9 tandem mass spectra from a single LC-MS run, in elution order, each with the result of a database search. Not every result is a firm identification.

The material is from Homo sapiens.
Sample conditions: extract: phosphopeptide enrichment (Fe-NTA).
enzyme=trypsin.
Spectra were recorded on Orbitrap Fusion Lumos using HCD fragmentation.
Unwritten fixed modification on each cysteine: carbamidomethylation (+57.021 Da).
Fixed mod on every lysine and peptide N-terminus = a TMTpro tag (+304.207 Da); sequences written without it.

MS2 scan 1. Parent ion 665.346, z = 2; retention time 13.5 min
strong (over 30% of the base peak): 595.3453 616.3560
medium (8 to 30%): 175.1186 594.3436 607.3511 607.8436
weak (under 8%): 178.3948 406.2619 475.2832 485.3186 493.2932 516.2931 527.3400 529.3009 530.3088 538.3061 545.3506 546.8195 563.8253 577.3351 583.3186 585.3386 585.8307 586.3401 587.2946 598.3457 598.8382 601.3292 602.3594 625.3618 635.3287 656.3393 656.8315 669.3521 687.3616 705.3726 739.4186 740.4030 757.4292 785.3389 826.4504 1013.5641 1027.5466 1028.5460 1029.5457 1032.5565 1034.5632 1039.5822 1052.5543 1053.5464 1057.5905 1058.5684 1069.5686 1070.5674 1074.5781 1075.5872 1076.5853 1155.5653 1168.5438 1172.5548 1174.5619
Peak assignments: 175.1186 is y1, 545.3506 is y4, 757.4292 is y6, 406.2619 is b1, 785.3389 is b4, 1155.5653 is b7, 527.3400 is y4-18, 739.4186 is y6-18, 740.4030 is y6-17, 826.4504 is y7-98, 475.2832 is b2-98, 687.3616 is b4-98, 1057.5905 is b7-98, 529.3009 is b7-98^2, 616.3560 is p-98^2, 656.3393 is p-18^2, 656.8315 is p-17^2, 583.3186 is PDTLR internal
Putative peptide: TS[+79.9663]PDTLRR
Conf.: confident, 98%
Bonds covered: 4 of 7 | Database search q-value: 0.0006 | From protein: Serine/arginine-rich splicing factor 2 (SRSF2, Q01130)

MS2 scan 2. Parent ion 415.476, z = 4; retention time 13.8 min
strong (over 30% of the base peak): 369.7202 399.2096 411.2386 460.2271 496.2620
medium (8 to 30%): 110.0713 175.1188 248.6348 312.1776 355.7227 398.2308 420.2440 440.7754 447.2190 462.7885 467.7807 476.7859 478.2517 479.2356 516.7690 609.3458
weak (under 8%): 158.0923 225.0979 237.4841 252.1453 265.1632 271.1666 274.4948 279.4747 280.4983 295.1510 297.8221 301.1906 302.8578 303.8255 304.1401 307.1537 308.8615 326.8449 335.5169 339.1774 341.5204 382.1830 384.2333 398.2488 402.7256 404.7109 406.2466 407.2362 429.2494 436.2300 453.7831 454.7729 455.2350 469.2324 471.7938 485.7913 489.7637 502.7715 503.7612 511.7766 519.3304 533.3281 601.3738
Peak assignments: 175.1188 is y1, 312.1776 is y2, 399.2096 is y3, 496.2620 is y4, 248.6348 is y4^2, 609.3458 is y5, 279.4747 is b4^3, 469.2324 is b5^2, 158.0923 is y1-17, 295.1510 is y2-17, 382.1830 is y3-17, 478.2517 is y4-18, 479.2356 is y4-17, 601.3738 is b3-98, 301.1906 is b3-98^2, 369.7202 is b4-98^2, 420.2440 is b5-98^2, 460.2271 is b5-18^2, 476.7859 is b6-98^2, 516.7690 is b6-18^2, 533.3281 is b7-98^2, 225.0979 is SH internal, 110.0713 is imm. H
Putative peptide: RAS[+79.9663]HTLLPSHR
Conf.: confident, 98%
Bonds covered: 7 of 10 | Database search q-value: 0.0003 | From protein: Apoptotic chromatin condensation inducer in the nucleus (ACIN1, Q9UKV3)

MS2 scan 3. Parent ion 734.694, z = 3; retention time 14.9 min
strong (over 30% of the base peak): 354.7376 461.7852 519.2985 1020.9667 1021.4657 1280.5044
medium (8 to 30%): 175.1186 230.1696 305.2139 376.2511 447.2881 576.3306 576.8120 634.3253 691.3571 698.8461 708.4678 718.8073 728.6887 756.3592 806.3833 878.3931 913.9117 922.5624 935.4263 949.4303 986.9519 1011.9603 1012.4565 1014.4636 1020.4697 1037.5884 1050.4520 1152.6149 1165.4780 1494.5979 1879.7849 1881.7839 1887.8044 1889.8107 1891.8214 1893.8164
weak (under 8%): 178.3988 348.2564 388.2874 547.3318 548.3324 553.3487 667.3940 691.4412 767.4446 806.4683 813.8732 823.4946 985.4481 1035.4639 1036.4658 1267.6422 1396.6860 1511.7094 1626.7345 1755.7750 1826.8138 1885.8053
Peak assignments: 667.3940 is y3, 718.8073 is b10^2, 728.6887 is p-18^3, 305.2139 is whole tag
Putative peptide: RAAEDDEDDDVDTK
Conf.: tentative, 60%

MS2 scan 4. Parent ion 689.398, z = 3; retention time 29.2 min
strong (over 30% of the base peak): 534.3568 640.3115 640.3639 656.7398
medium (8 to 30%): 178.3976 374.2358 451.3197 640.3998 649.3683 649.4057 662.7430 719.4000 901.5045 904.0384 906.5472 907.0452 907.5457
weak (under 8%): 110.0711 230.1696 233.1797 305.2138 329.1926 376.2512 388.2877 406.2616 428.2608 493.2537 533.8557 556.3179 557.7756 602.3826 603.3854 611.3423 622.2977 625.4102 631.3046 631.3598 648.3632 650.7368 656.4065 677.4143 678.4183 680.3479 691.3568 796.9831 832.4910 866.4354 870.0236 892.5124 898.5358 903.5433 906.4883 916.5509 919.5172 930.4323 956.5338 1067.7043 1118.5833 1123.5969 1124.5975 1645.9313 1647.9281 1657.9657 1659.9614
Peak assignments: 451.3197 is y1, 1067.7043 is y4, 534.3568 is y4^2, 376.2512 is b1, 648.3632 is b5, 719.4000 is b6, 832.4910 is b7, 625.4102 is y6-98^2, 796.9831 is y11-98^2, 901.5045 is b8-98, 656.7398 is p-98^3, 305.2138 is whole tag
Putative peptide: AGGSAALS[+79.9663]PSKK
Conf.: confident, 98%
Bonds covered: 6 of 11 | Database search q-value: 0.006 | From protein: Histone H1.10 (H1-10, Q92522)

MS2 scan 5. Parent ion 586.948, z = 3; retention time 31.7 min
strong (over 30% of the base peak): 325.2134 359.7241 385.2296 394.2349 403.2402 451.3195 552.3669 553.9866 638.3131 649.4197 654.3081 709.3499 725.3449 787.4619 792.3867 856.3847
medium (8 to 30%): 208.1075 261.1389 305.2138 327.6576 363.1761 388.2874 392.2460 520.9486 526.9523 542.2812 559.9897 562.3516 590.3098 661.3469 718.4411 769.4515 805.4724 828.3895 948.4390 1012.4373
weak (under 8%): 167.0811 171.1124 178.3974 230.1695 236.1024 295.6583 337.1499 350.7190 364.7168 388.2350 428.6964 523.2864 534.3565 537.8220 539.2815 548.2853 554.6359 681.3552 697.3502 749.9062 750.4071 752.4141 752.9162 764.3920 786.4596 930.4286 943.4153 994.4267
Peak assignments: 451.3195 is y1, 552.3669 is y2, 649.4197 is y3, 325.2134 is y3^2, 392.2460 is b1, 539.2815 is b2, 654.3081 is b3, 725.3449 is b4, 856.3847 is b5, 943.4153 is b6, 534.3565 is y2-18, 718.4411 is y4-98, 359.7241 is y4-98^2, 805.4724 is y5-98, 403.2402 is y5-98^2, 590.3098 is b3-64, 661.3469 is b4-64, 792.3867 is b5-64, 1012.4373 is b7-98, 697.3502 is a4, 828.3895 is a5, 305.2138 is whole tag
Putative peptide: SM[+15.9949]DAMSS[+79.9663]PTK
Conf.: confident, 98%
Bonds covered: 9 of 9 | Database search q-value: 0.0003 | From protein: Microtubule-actin cross-linking factor 1, isoforms 1/2/3/4/5 (MACF1, Q9UPN3)

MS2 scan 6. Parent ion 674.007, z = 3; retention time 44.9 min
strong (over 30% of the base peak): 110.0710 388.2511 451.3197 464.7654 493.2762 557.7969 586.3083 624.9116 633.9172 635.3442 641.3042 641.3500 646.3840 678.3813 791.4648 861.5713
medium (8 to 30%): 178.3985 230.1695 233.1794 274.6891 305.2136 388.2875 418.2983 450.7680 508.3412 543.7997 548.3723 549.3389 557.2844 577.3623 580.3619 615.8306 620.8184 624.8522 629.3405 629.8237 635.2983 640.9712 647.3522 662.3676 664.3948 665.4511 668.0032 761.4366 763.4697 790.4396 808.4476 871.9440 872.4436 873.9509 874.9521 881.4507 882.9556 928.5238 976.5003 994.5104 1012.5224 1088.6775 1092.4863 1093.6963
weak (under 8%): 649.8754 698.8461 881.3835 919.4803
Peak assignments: 451.3197 is y1, 508.3412 is y2, 1092.4863 is y8, 418.2983 is b1, 549.3389 is b2, 678.3813 is b3, 791.4648 is b4, 928.5238 is b5, 464.7654 is b5^2, 493.2762 is b6^2, 557.7969 is b7^2, 586.3083 is b8^2, 629.8237 is b9^2, 577.3623 is y3-98, 664.3948 is y4-98, 808.4476 is y6-98, 994.5104 is y8-98, 620.8184 is b9-18^2, 763.4697 is a4, 641.3500 is p-98^3, 668.0032 is p-18^3, 110.0710 is imm. H, 305.2136 is whole tag
Putative peptide: LMELHGEGSSS[+79.9663]GK
Conf.: fairly confident, 85%
Competing matches: LMELHGEGSS[+79.9663]SGK - doubtful, 10%
Bonds covered: 11 of 12 | From protein: Small ribosomal subunit protein eS1 (RPS3A, P61247)

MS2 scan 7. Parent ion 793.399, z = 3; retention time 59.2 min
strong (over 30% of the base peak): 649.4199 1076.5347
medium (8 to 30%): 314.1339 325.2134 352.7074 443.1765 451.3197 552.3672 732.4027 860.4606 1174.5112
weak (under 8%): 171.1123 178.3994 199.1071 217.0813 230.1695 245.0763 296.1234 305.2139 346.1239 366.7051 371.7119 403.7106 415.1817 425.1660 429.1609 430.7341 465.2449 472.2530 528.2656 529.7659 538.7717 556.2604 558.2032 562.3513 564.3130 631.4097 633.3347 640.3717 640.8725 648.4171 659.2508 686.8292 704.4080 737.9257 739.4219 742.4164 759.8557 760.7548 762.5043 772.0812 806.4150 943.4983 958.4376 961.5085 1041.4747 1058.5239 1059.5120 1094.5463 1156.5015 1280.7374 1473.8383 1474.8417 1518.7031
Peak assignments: 451.3197 is y1, 552.3672 is y2, 649.4199 is y3, 325.2134 is y3^2, 762.5043 is y4, 465.2449 is b1, 564.3130 is b2, 958.4376 is b5, 1174.5112 is b7, 631.4097 is y3-18, 633.3347 is b3-98, 732.4027 is b4-98, 860.4606 is b5-98, 961.5085 is b6-98, 1041.4747 is b6-18, 1076.5347 is b7-98, 1156.5015 is b7-18, 1518.7031 is b11-98, 171.1123 is PT-28 internal, 199.1071 is PT internal, 217.0813 is TD internal, 245.0763 is DE internal, 296.1234 is TDP-18 internal, 314.1339 is TDP internal, 346.1239 is TDE internal, 415.1817 is TDPT internal, 429.1609 is DPTD internal, 443.1765 is PTDE internal, 556.2604 is PTDEI internal, 305.2139 is whole tag
Putative peptide: CVS[+79.9663]VQTDPTDEIPTK
Conf.: confident, 99%
Bonds covered: 8 of 14 | From protein: Protein SON (SON, P18583)

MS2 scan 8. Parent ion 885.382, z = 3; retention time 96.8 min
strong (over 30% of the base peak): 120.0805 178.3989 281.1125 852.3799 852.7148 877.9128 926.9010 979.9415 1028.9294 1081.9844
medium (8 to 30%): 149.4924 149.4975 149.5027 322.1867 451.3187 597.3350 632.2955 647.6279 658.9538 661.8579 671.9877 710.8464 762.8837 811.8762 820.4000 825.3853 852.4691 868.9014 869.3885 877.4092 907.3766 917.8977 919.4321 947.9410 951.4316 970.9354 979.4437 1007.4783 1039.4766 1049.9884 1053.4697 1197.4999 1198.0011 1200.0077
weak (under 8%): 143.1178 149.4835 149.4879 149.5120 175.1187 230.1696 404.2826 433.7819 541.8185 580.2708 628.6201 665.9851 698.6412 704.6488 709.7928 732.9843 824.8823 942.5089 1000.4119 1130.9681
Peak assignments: 281.1125 is y2, 433.7819 is b2^2, 710.8464 is b6^2, 811.8762 is b8^2, 869.3885 is b9^2, 926.9010 is b10^2, 1000.4119 is b11^2, 1028.9294 is b12^2, 1130.9681 is b14^2, 580.2708 is y5-18, 597.3350 is b5-98^2, 661.8579 is b6-98^2, 762.8837 is b8-98^2, 820.4000 is b9-98^2, 877.9128 is b10-98^2, 917.8977 is b10-18^2, 951.4316 is b11-98^2, 979.9415 is b12-98^2, 1053.4697 is b13-98^2, 1081.9844 is b14-98^2, 852.7148 is p-98^3, 120.0805 is imm. F
Putative peptide: KEES[+79.9663]EESDDDM[+15.9949]GFGLFD
Conf.: confident, 98%
Bonds covered: 9 of 16 | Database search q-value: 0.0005

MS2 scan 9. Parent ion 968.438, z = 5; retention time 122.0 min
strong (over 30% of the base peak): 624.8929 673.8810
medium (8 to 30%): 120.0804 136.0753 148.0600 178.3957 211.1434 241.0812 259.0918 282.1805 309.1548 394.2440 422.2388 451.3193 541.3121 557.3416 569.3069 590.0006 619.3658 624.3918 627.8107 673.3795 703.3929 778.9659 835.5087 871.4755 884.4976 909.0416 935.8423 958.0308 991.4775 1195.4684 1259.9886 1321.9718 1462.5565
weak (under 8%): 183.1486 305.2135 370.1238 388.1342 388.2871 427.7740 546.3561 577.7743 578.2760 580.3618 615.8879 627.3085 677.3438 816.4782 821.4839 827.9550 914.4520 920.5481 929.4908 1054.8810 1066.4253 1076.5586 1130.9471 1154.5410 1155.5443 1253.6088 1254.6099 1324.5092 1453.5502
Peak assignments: 148.0600 is y1, 1321.9718 is y21^2, 1462.5565 is y24^2, 914.4520 is b5, 673.8810 is b6^2, 827.9550 is b9^2, 884.4976 is b10^2, 958.0308 is b11^2, 259.0918 is y2-18, 388.1342 is y3-18, 1453.5502 is y24-18^2, 703.3929 is b4-98, 816.4782 is b5-98, 624.8929 is b6-98^2, 778.9659 is b9-98^2, 835.5087 is b10-98^2, 909.0416 is b11-98^2, 183.1486 is PL-28 internal, 211.1434 is PL internal, 282.1805 is PLA internal, 309.1548 is PPN internal, 422.2388 is PPNL internal, 569.3069 is PPNLF internal, 120.0804 is imm. F, 305.2135 is whole tag
Putative peptide: SIS[+79.9663]EIKPPNLFPLAPQEITHCHDEDDDEEEEEEEE
Conf.: doubtful, 35%
Competing matches: S[+79.9663]ISEIKPPNLFPLAPQEITHCHDEDDDEEEEEEEE - doubtful, 25%